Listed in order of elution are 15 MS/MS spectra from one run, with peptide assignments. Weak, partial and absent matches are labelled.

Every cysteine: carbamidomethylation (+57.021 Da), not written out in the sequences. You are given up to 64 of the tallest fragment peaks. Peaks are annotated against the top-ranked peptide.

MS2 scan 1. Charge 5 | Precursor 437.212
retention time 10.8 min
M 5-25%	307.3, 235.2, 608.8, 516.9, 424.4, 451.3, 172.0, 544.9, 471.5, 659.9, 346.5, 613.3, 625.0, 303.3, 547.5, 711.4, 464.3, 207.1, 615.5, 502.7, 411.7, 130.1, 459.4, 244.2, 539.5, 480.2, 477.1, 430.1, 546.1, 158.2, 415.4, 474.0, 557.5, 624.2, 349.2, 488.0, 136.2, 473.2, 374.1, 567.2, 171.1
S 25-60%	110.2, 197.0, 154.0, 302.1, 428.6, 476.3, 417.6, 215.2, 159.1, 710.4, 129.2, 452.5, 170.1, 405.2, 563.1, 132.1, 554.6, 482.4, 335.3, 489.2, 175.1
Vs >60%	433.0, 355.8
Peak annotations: y1 +R at 175.1, y3 +TE at 405.2, y4 +A at 476.3, y5 +H at 613.3, y6 +P at 710.4, imm. H at 110.2, imm. W at 159.1, y4 M+1 at 477.1, y6 M+1 at 711.4
Rank 1: WATHGRPNETNAHPHATER
Reliability: firm
Other candidates: none close
Modified residues: none
Calculated mass: 2181.0212 Da
Intensity explained: 17%
Bond coverage: 5 of 18
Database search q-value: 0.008
Measured neutral mass: 2181.024 Da

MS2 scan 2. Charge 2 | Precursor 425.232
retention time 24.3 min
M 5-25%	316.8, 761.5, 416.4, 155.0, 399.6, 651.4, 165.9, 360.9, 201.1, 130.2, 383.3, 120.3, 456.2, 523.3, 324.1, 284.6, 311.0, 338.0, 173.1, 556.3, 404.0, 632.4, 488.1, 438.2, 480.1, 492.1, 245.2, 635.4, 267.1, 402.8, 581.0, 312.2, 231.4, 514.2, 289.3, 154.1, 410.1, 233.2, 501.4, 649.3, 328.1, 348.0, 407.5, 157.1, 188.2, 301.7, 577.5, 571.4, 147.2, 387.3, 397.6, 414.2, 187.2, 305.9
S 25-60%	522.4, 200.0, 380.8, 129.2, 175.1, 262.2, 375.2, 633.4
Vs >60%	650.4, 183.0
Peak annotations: y1 +R at 175.1, y2 +S at 262.2, y3 +L at 375.2, y4 +F at 522.4, y5 +Q at 650.4, b2 +AQ at 200.0, b3 +Q at 328.1, y1-H2O at 157.1, y2-NH3 at 245.2, y5-H2O at 632.4, y5-NH3 at 633.4, y6-H2O++ at 380.8, b5-NH3 at 571.4, prec-H2O++ at 416.4, y4 M+1 at 523.3, y5 M+1 at 651.4
Rank 1: AQQFLSR
Reliability: good
Other candidates: none close
Modified residues: none
Calculated mass: 848.4505 Da
Intensity explained: 42%
Bond coverage: 5 of 6
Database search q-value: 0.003
Measured neutral mass: 848.449 Da

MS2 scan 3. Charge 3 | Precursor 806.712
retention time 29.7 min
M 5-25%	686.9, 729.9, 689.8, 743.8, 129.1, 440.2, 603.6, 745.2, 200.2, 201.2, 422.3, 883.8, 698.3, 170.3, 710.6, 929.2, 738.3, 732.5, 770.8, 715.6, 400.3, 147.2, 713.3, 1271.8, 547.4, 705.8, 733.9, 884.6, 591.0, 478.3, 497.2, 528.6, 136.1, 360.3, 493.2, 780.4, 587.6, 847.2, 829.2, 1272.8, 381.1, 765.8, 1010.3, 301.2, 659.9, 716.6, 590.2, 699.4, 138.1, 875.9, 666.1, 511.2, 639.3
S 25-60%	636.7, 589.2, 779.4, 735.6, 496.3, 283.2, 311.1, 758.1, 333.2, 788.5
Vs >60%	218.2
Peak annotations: none made
Rank 1: unknown
Measured neutral mass: 2417.114 Da

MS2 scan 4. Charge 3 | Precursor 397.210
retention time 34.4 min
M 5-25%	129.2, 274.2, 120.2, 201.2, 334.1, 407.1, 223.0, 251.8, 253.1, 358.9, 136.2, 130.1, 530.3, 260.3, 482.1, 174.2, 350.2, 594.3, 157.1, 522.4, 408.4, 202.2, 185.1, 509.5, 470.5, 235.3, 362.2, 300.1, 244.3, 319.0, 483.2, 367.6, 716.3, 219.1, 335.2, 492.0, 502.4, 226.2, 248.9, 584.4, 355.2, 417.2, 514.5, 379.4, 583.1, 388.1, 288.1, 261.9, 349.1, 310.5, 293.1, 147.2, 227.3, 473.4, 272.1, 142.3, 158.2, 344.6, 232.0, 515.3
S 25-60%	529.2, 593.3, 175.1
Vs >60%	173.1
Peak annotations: none made
Rank 1: no confident match
Measured neutral mass: 1188.608 Da

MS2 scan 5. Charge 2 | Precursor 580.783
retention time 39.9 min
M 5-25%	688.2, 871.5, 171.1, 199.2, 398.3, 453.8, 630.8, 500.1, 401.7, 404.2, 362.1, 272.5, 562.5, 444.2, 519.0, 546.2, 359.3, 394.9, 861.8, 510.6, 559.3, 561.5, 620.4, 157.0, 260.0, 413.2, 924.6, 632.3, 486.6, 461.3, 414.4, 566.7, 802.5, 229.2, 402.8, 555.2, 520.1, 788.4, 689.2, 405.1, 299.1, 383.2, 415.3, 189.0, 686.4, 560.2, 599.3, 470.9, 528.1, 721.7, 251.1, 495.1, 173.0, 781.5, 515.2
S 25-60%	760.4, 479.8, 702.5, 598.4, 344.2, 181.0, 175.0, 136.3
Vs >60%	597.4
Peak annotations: y4 at 500.1, y5 +P at 597.4, y6 +Y at 760.4, y8++ +PT at 479.8, b8 at 871.5, y1-H2O at 157.0, b4-H2O at 383.2, b5-H2O at 546.2, y1 or a2 at 175.0, imm. Y at 136.3, y5 M+1 at 598.4
Rank 1: SDPTYPPLDR
Reliability: firm
Other candidates: none close
Modified residues: none
Calculated mass: 1159.5510 Da
Intensity explained: 32%
Bond coverage: 5 of 9
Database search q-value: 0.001
Measured neutral mass: 1159.551 Da

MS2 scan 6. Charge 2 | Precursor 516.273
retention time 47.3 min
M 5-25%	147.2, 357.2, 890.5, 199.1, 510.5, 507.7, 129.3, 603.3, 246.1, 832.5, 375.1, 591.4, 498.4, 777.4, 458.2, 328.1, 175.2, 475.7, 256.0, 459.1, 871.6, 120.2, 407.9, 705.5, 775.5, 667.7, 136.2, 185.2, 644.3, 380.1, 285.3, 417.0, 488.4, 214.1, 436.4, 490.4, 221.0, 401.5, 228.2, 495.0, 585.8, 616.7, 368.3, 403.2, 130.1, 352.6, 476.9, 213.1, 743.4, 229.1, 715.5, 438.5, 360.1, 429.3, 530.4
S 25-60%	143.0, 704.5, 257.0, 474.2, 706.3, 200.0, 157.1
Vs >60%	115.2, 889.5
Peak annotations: none made
Rank 1: no reliable match
Measured neutral mass: 1030.531 Da

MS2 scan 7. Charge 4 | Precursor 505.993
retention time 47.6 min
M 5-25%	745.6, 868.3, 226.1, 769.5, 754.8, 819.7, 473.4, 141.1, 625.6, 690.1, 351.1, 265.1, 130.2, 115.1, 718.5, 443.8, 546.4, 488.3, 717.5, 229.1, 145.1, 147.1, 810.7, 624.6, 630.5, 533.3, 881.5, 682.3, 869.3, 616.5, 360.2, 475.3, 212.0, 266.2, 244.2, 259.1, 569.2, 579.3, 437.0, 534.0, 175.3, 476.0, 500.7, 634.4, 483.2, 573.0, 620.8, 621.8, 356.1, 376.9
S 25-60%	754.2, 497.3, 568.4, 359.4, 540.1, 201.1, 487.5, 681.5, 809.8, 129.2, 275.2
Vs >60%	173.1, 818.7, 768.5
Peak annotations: none made
Rank 1: not identified
Measured neutral mass: 2019.943 Da

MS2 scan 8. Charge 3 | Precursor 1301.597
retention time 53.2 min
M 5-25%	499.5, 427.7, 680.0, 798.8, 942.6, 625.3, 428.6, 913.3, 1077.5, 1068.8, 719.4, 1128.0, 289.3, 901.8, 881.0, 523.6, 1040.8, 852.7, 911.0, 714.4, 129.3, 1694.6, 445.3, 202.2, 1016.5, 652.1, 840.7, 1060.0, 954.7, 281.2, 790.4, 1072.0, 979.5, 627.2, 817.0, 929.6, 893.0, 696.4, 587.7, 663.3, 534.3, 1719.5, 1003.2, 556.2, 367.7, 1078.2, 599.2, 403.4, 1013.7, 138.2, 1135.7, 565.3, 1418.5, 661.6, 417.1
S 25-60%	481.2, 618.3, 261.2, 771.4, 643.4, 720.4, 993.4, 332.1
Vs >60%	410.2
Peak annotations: none made
Rank 1: no confident match
Measured neutral mass: 3901.769 Da

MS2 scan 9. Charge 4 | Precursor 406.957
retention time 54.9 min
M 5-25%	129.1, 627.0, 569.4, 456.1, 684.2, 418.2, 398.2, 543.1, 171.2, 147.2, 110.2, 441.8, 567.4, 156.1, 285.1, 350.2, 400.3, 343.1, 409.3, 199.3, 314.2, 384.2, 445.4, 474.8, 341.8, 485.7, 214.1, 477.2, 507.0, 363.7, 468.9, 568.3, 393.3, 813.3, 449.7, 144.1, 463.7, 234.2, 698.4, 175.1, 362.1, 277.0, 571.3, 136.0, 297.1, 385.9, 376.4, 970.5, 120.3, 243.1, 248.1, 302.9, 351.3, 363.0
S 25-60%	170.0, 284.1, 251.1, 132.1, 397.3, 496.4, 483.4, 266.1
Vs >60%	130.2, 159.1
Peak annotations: y1 +K at 147.2, y3 +LH at 397.3, y3++ at 199.3, y4 +V at 496.4, y5 +A at 567.4, y6 +M at 698.4, y10++ at 569.4, y11++ +D at 627.0, y2 or y5++ at 284.1, imm. H at 110.2, imm. W at 159.1
Rank 1: WWDERGPMAVLHK
Reliability: firm
Other candidates: none close
Modified residues: none
Calculated mass: 1623.7980 Da
Intensity explained: 26%
Bond coverage: 7 of 12
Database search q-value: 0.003
Measured neutral mass: 1623.799 Da

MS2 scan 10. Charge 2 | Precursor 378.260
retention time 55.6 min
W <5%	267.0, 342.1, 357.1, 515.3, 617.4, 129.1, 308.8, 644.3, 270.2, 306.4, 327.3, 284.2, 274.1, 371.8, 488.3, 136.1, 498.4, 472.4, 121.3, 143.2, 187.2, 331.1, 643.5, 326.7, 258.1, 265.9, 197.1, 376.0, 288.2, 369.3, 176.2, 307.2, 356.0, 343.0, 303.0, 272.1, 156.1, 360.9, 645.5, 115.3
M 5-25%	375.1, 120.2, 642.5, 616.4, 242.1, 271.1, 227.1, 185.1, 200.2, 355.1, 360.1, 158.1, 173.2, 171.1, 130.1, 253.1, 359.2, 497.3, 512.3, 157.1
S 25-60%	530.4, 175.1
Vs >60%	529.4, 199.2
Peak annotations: y1 +R at 175.1, y2 +L at 288.2, y3 +A at 359.2, y4 +L at 472.4, y5 +G at 529.4, y6 +I at 642.5, b2 +LI at 227.1, b3 +G at 284.2, y1-NH3 at 158.1, y2-H2O at 270.2, y2-NH3 at 271.1, y5-NH3 at 512.3, a2 at 199.2, y5 M+1 at 530.4, y6 M+1 at 643.5
Rank 1: LIGLALR
Reliability: good
Other candidates: none close
Modified residues: none
Calculated mass: 754.5065 Da
Intensity explained: 53%
Bond coverage: 6 of 6
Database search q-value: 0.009
Measured neutral mass: 754.505 Da

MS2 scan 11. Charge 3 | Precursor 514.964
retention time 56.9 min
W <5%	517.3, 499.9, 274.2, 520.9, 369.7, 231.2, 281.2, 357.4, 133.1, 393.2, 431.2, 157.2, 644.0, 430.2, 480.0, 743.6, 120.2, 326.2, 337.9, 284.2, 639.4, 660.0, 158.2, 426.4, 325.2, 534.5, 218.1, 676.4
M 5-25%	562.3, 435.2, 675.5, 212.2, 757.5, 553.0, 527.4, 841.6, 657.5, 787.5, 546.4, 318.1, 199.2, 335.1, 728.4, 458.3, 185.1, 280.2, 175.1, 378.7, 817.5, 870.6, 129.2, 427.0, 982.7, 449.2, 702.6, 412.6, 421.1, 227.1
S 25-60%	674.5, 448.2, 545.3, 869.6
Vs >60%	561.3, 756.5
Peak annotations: none made
Rank 1: unknown
Measured neutral mass: 1541.870 Da

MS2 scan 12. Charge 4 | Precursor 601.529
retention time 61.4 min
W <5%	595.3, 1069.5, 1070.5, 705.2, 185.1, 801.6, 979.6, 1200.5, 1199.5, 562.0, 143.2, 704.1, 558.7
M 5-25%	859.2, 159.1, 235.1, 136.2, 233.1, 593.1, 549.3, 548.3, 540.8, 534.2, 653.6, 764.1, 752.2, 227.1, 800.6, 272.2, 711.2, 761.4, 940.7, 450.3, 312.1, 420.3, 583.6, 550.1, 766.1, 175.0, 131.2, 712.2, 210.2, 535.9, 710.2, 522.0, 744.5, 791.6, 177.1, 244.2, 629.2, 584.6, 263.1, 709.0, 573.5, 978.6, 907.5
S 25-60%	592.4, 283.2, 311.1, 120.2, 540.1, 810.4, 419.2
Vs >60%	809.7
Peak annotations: none made
Rank 1: not identified
Measured neutral mass: 2402.087 Da

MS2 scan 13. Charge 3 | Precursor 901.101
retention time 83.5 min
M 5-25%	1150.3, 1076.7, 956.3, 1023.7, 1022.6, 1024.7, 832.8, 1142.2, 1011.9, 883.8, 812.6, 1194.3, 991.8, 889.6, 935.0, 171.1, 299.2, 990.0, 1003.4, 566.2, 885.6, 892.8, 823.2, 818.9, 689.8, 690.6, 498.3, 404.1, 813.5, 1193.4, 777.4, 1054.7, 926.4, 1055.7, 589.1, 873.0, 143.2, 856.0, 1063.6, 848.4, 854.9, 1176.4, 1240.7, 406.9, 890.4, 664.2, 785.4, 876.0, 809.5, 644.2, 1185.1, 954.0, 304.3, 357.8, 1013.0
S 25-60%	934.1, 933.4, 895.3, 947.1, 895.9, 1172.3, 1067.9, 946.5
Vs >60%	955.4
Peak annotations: none made
Rank 1: no confident match
Measured neutral mass: 2700.281 Da

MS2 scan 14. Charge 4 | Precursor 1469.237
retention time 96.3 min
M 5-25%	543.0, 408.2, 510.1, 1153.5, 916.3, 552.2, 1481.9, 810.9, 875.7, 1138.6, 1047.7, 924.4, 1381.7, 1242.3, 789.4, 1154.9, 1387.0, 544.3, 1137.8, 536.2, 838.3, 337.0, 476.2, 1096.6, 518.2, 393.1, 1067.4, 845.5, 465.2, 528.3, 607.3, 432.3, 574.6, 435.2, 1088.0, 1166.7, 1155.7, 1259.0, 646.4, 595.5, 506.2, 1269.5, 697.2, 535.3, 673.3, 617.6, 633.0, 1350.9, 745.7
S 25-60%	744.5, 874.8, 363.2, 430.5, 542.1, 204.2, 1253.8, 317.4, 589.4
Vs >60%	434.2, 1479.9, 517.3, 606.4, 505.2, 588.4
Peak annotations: none made
Rank 1: no peptide assigned
Measured neutral mass: 5872.919 Da

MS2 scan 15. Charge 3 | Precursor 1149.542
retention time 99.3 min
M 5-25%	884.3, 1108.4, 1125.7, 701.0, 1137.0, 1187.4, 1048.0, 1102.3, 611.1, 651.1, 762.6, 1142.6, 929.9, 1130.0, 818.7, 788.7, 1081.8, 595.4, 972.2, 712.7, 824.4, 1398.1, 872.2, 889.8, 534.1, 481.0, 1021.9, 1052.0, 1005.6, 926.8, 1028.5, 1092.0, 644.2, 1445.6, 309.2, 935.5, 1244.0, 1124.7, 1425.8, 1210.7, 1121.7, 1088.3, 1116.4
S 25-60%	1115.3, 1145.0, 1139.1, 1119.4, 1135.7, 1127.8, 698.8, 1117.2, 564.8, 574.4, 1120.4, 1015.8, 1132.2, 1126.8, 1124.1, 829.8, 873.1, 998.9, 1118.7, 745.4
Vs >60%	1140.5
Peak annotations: none made
Rank 1: unassigned
Measured neutral mass: 3445.604 Da

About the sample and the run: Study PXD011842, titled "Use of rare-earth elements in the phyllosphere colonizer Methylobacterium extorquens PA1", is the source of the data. Organism(s): Methylorubrum extorquens PA1. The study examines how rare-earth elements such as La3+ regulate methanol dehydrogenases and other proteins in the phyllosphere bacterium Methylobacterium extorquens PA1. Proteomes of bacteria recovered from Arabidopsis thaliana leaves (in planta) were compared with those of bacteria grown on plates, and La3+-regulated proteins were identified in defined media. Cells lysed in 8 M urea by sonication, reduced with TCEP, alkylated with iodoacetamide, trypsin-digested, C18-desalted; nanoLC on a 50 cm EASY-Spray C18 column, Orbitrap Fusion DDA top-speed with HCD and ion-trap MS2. Recorded for this sample: strain: PA1; material: bacterial cells; setting: in planta (Arabidopsis thaliana phyllosphere). Enzymatic digestion was performed using trypsin. Peptides were fragmented with HCD and the spectra were recorded on Orbitrap Fusion. The fragment scans are low resolution (about ±0.5 m/z).